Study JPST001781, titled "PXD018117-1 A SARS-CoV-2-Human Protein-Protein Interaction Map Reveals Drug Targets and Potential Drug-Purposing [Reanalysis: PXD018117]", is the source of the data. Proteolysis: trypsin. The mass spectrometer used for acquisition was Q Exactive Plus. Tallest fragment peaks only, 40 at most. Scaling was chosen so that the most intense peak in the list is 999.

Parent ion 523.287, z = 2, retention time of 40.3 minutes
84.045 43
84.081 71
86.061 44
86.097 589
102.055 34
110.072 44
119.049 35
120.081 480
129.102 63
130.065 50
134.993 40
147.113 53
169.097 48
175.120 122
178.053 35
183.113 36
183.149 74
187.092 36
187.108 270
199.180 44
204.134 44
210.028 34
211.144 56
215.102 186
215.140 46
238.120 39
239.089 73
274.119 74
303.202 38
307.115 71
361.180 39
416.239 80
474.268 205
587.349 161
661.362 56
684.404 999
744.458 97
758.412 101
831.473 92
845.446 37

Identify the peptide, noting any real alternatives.
DVFPIIADR (99%)

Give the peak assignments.
684.404 → y6
86.097 → imm. L/I
120.081 → imm. F
187.108 → a2
474.268 → y4
215.102 → b2
587.349 → y5
175.120 → y1
831.473 → y7
416.239 → y7 2+
183.149 → PI-CO internal
211.144 → PI internal
361.180 → y3

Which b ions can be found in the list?
b2.

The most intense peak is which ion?
What appears at m/z 684.404 is y6, namely the last 6 residues (PIIADR), charge 1+.